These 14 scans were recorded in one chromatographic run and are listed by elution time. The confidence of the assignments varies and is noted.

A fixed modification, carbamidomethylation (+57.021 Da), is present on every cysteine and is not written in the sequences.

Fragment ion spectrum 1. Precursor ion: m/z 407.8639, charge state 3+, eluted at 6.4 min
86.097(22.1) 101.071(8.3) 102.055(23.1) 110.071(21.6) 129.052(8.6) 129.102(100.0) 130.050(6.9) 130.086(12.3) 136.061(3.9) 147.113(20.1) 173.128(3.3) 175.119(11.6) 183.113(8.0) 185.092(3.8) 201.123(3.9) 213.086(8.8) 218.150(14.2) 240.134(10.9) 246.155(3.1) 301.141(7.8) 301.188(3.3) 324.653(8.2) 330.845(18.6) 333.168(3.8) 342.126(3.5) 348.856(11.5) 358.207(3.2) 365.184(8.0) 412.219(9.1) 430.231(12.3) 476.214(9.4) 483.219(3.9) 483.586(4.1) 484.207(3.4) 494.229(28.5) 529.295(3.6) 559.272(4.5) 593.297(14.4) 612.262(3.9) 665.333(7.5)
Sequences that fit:
1. QKENEVEM(ox)AK [0.99]
Molecular formula: C49H84N14O20S
Peak annotations:
101.071: a1
102.055: immonium E
129.102: y1-18
130.086: y1-17
147.113: y1
185.092: b3-17^2+
201.123: y2-17
218.150: y2
240.134: b2-17
301.188: y3-64
358.207: a3
365.184: y3
430.231: y4-64
476.214: y4-18
483.219: y8^2+
494.229: y4
529.295: y5-64
593.297: y5
612.262: b5-17

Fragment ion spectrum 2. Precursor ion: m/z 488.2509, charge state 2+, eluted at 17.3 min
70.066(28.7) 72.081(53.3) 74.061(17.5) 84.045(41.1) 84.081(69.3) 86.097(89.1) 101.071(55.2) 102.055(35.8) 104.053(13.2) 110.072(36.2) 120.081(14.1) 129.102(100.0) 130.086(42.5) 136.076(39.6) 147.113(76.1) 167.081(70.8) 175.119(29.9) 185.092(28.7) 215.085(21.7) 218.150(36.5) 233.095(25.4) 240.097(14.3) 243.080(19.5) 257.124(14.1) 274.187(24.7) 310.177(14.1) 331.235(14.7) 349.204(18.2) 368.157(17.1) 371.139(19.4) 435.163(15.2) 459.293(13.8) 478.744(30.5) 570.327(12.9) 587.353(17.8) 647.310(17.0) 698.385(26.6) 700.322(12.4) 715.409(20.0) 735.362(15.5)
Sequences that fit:
1. EMQQQLAK [0.99]
Molecular formula: C40H70N12O14S
Peak annotations:
84.045: immonium E-18
84.081: immonium K-17
86.097: immonium L/I
101.071: immonium Q
102.055: a1
104.053: immonium M
129.102: y1-18
130.086: y1-17
147.113: y1
218.150: y2
233.095: a2
243.080: b2-18
331.235: y3
371.139: b3-18
459.293: y4
570.327: y5-17
587.353: y5
698.385: y6-17
715.409: y6

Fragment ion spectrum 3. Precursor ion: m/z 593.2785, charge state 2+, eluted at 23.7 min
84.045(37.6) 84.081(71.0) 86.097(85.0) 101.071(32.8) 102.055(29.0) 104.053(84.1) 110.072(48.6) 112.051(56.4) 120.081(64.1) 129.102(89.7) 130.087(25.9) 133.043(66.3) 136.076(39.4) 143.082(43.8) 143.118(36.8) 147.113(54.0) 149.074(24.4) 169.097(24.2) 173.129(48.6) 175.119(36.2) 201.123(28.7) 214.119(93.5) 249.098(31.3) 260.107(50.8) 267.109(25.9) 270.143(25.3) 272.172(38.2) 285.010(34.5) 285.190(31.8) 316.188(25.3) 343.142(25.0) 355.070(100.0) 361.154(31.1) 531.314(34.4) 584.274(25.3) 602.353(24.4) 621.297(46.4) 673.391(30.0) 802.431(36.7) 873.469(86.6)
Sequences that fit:
1. QNVDNVDEPR [0.60]
Peak annotations:
84.045: immonium E-18
101.071: a1
102.055: immonium E
175.119: y1
272.172: y2
584.274: precursor-18^2+

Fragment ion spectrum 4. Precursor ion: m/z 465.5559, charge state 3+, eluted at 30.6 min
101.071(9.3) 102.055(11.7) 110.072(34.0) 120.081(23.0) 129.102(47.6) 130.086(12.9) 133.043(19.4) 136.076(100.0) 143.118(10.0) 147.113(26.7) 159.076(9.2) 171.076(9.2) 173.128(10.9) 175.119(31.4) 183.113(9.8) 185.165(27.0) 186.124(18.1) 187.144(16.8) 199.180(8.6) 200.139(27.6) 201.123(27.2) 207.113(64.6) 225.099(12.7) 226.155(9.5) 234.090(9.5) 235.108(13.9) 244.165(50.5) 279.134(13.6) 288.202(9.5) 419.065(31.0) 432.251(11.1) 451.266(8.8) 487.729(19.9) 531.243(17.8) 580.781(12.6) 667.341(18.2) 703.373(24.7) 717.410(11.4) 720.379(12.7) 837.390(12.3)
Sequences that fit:
1. AYVSHNGYCVPK [0.99]
Molecular formula: C62H91N17O18S
Peak annotations:
110.072: immonium H
129.102: y1-18
130.086: y1-17
133.043: immonium C(cam)
136.076: immonium Y
147.113: y1
207.113: a2
225.099: internal SH
226.155: y2-18
235.108: b2
244.165: y2
487.729: y8^2+
531.243: y9^2+
580.781: y10^2+
837.390: y7

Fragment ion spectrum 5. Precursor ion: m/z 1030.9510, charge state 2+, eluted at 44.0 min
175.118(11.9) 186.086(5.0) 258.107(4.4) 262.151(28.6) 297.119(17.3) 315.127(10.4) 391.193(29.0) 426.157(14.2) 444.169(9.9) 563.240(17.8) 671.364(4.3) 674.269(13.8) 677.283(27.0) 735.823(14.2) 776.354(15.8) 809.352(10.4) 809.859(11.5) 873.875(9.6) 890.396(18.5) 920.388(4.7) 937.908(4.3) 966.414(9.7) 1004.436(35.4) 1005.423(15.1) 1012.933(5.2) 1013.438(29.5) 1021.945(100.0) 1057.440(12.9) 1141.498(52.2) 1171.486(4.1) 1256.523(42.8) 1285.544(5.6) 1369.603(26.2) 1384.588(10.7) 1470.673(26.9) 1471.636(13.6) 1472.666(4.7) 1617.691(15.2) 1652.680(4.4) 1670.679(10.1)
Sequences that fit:
1. EGQEFTLDHNNVNGDESR [0.99]
Molecular formula: C83H125N27O35
Peak annotations:
175.118: y1
186.086: internal GQ
258.107: internal QE
262.151: y2
297.119: b3-18
315.127: b3
391.193: y3
426.157: b4-18
444.169: b4
563.240: y5
674.269: b6-18
677.283: y6
735.823: y13^2+
776.354: y7
809.352: y14^2+
809.859: y14^2+ 13C
873.875: y15^2+
890.396: y8
920.388: b8
937.908: y16^2+
966.414: y17^2+
1004.436: y9
1021.945: precursor-18^2+
1057.440: b9
1141.498: y10
1171.486: b10
1256.523: y11
1285.544: b11
1369.603: y12
1384.588: b12
1470.673: y13
1617.691: y14
1652.680: b15-18
1670.679: b15

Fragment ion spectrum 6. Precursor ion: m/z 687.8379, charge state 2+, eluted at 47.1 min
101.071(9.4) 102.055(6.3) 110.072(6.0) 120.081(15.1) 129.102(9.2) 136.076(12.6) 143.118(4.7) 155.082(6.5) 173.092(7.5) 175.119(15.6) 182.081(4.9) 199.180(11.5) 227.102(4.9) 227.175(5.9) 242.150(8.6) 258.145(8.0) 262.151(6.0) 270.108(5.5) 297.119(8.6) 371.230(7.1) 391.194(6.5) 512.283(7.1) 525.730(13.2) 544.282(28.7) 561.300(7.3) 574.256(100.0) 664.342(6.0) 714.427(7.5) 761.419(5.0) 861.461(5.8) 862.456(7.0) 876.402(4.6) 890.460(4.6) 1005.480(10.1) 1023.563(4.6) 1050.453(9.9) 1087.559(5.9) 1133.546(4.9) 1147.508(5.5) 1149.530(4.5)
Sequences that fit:
1. ATDPEM(ox)ANQLLR [0.90]
Molecular formula: C56H95N17O21S
Peak annotations:
101.071: immonium Q
102.055: immonium E
155.082: b2-18
173.092: b2
175.119: y1
270.108: b3-18
512.283: y9-64^2+
544.282: y9^2+
714.427: y6
861.461: y7
1023.563: y9-64
1087.559: y9

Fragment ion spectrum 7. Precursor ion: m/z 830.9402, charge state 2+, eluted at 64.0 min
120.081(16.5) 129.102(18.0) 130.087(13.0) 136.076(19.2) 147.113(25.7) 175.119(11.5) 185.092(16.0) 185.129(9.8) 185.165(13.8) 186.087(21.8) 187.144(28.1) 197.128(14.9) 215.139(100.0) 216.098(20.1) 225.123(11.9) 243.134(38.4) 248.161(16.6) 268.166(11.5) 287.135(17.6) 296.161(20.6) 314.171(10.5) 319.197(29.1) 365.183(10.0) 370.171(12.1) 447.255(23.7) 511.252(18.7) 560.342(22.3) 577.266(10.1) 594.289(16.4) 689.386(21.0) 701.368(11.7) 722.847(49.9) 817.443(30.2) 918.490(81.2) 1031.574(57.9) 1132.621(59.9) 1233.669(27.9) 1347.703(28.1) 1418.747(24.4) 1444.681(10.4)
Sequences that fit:
1. EIANTTLTQELQATK [0.99]
Molecular formula: C70H121N19O27
Peak annotations:
129.102: y1-18
130.087: y1-17
147.113: y1
185.129: internal IA
186.087: internal AN
215.139: a2
216.098: internal NT
225.123: b2-18
243.134: b2
248.161: y2
287.135: internal ANT
296.161: b3-18
314.171: b3
319.197: y3
447.255: y4
511.252: b5-18
560.342: y5
689.386: y6
701.368: y13-17^2+
817.443: y7
918.490: y8
1031.574: y9
1132.621: y10
1233.669: y11
1347.703: y12
1418.747: y13

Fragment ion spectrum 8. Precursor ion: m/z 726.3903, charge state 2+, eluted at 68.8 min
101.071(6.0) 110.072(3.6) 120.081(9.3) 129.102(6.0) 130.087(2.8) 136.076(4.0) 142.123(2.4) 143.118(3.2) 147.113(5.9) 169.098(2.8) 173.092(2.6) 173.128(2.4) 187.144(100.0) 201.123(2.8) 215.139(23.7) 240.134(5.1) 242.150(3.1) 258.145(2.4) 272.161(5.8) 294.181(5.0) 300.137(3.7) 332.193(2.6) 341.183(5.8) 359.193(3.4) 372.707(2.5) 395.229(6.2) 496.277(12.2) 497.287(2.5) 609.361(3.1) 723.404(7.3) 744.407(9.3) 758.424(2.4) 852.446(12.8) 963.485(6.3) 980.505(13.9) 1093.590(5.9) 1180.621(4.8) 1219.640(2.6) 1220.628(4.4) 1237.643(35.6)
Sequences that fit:
1. TIGSLQENITTFK [0.99]
Molecular formula: C64H106N16O22
Peak annotations:
101.071: immonium Q
120.081: immonium F
129.102: y1-18
130.087: y1-17
147.113: y1
173.128: internal SL-28
187.144: a2
201.123: internal SL
215.139: b2
240.134: internal IGS-18
242.150: internal LQ
258.145: internal IGS
272.161: b3
294.181: y2
341.183: b4-18
359.193: b4
395.229: y3
496.277: y4
609.361: y5
723.404: y6
852.446: y7
963.485: y8-17
980.505: y8
1093.590: y9
1180.621: y10
1219.640: y11-18
1237.643: y11

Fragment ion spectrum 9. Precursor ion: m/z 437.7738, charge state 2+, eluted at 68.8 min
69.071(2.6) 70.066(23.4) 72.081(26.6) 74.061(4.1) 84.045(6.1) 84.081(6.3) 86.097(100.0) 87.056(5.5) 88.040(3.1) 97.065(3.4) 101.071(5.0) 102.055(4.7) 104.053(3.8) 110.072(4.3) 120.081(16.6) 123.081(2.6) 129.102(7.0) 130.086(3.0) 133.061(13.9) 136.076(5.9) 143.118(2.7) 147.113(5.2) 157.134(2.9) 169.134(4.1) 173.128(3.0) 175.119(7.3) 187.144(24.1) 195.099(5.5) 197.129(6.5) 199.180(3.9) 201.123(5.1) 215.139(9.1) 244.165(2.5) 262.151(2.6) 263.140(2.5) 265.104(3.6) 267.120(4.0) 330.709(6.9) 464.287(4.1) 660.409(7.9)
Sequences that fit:
1. TLPVFGLK [0.90]
Molecular formula: C43H71N9O10
Peak annotations:
70.066: immonium P
72.081: immonium V
74.061: a1
84.081: immonium K-17
86.097: immonium L/I
120.081: immonium F
129.102: y1-18
130.086: y1-17
147.113: y1
187.144: a2
197.129: b2-18
215.139: b2
330.709: y6^2+
464.287: y4
660.409: y6

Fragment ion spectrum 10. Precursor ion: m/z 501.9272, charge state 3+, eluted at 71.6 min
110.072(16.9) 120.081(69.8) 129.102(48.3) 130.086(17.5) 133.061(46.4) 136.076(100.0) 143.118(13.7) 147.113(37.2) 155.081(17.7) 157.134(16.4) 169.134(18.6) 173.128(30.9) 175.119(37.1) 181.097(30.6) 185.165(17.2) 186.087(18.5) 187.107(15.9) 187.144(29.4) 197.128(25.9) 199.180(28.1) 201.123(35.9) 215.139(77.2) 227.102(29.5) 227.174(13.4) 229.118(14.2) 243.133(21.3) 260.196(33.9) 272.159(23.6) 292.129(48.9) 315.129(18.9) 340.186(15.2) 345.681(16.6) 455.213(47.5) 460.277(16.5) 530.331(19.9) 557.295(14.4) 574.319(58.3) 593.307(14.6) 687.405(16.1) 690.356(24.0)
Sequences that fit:
1. YQPEIDALNAEIK [0.99]
Molecular formula: C67H106N16O23
Peak annotations:
129.102: y1-18
130.086: y1-17
136.076: immonium Y
147.113: y1
260.196: y2
292.129: b2
315.129: internal NAE
340.186: internal PEI
455.213: internal PEID
460.277: y4
557.295: y5-17
574.319: y5
687.405: y6

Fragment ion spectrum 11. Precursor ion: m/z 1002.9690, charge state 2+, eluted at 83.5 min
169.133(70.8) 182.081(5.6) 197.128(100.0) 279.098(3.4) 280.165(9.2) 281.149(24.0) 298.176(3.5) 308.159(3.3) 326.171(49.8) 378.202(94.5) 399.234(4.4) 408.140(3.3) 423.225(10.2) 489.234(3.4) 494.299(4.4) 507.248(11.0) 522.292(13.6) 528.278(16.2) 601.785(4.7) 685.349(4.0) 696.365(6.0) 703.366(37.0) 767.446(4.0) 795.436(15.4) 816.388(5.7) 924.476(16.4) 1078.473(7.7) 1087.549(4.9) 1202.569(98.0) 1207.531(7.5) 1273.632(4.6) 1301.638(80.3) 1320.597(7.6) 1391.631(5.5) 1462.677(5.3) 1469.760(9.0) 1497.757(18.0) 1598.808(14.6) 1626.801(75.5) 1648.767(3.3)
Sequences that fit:
1. TPGTWAALEFDGSPEEAAR [0.90]
Molecular formula: C88H129N23O31
Peak annotations:
816.388: y8
1078.473: y10
1207.531: y11
1320.597: y12
1391.631: y13
1462.677: y14
1648.767: y15

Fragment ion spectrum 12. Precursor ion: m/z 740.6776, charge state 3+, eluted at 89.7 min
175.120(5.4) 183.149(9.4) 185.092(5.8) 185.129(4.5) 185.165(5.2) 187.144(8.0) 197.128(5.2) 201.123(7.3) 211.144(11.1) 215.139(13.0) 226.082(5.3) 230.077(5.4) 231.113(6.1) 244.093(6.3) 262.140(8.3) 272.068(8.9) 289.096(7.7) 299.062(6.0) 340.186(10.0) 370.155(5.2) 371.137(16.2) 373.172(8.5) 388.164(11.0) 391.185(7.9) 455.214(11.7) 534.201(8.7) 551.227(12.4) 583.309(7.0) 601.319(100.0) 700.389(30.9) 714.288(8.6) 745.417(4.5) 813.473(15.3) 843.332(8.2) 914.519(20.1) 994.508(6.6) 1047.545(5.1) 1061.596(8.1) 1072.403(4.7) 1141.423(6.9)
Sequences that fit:
1. QCVYYENDSFTLVPLEDK [0.99]
Molecular formula: C99H146N22O34S
Peak annotations:
183.149: internal PL-28
187.144: internal TL-28
197.128: internal VP
211.144: internal PL
215.139: internal TL
226.082: internal EN-18
230.077: internal ND
244.093: internal EN
262.140: y2
272.068: b2-17
289.096: b2
340.186: internal PLE
370.155: b3-18
371.137: b3-17
373.172: y3-18
388.164: b3
391.185: y3
455.214: internal PLED
534.201: b4-17
551.227: b4
583.309: y5-18
601.319: y5
700.389: y6
714.288: b5
813.473: y7
843.332: b6
914.519: y8
1061.596: y9
1072.403: b8
1141.423: b9-18

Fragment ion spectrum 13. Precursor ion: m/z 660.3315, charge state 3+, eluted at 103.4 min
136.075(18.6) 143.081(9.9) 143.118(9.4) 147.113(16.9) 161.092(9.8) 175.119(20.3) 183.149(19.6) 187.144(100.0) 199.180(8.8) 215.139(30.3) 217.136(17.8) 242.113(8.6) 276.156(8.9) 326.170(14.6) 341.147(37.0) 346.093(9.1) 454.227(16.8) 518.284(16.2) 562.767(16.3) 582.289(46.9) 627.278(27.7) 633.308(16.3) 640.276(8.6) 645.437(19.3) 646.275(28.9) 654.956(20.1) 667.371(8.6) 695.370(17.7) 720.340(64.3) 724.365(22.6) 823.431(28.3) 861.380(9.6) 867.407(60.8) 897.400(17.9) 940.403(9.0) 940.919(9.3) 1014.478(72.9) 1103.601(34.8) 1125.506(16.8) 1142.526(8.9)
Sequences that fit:
1. AAPGADLAGLQFFSDEIEK [0.99]
Molecular formula: C89H135N21O30
Peak annotations:
143.081: b2
147.113: y1
276.156: y2
341.147: internal PGAD
454.227: internal PGADL
518.284: y4
562.767: y9-18^2+
633.308: y5
720.340: y6
724.365: b9
867.407: y7
1014.478: y8
1125.506: y9-17
1142.526: y9

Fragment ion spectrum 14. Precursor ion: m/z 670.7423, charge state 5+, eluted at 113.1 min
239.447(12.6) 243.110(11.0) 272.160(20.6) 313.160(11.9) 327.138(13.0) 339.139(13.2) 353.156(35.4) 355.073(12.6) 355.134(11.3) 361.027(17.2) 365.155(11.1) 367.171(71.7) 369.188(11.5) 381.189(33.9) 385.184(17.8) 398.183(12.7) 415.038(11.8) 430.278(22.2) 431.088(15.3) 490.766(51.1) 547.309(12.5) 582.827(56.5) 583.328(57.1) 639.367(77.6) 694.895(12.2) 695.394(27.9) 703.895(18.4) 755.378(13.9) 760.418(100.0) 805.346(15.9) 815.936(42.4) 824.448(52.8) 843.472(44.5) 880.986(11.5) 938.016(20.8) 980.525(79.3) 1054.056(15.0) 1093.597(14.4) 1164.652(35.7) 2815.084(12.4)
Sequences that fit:
1. SLAEMGDTLNNVETNLQNQIAIHNDAIAALR [0.45]
2. SLAEMGDTLNNVETNLQNQIAIHNDALAALR [0.45]
Mass alone cannot separate the I and L versions.
Peak annotations (top candidate):
243.110: internal QN
272.160: b3
430.278: y4
490.766: y9^2+
547.309: y10^2+
582.827: y11^2+
583.328: y11^2+ 13C
639.367: y12^2+
694.895: y13-17^2+
760.418: y14^2+
805.346: b8
815.936: y15-17^2+
824.448: y15^2+
843.472: y8
880.986: y16^2+
938.016: y17^2+
980.525: y9
1093.597: y10
1164.652: y11

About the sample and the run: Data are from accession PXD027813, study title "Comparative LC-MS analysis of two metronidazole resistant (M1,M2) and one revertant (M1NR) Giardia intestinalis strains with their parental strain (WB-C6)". Biological source: Giardia lamblia ATCC 50803. Conditions of this sample: material: trophozoite cells; medium: TYI-S-33; strain: WB-C6; genotype: parental, metronidazole sensitive. Protease: trypsin. The mass spectrometer used was Q Exactive Plus, with HCD as the fragmentation method.